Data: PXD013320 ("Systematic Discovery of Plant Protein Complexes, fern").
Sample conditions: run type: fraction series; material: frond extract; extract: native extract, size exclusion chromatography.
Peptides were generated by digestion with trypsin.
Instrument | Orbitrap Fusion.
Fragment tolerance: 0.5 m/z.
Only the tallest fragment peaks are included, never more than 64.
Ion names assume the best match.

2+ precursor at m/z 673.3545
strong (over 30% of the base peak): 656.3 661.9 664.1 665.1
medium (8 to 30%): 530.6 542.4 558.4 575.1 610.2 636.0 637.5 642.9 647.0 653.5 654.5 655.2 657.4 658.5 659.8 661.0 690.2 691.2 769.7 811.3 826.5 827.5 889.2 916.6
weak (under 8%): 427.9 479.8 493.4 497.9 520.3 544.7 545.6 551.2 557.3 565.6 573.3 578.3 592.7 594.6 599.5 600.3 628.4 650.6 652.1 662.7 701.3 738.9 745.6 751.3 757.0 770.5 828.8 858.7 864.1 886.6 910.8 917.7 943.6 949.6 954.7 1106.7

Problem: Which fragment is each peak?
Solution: 656.3 (y6) | 826.5 (y8 +GL) | 520.3 (b4) | 690.2 (b6 +GL) | 542.4 (y10^2 or y5-NH3) | 664.1 (parent-H2O^2) | 665.1 (parent-NH3^2) | 657.4 (y6 iso1) | 691.2 (b6 iso1) | 827.5 (y8 iso1)

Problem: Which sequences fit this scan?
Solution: FDEQGLPADLLK
Est. probability: 0.99

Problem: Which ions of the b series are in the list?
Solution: b4 and b6.

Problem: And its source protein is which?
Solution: Lipoxygenase (KP509_04G085300, A0A8T2V210), residues 697 to 708.

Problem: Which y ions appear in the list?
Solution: y6 and y8.

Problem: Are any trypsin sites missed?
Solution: The peptide contains none.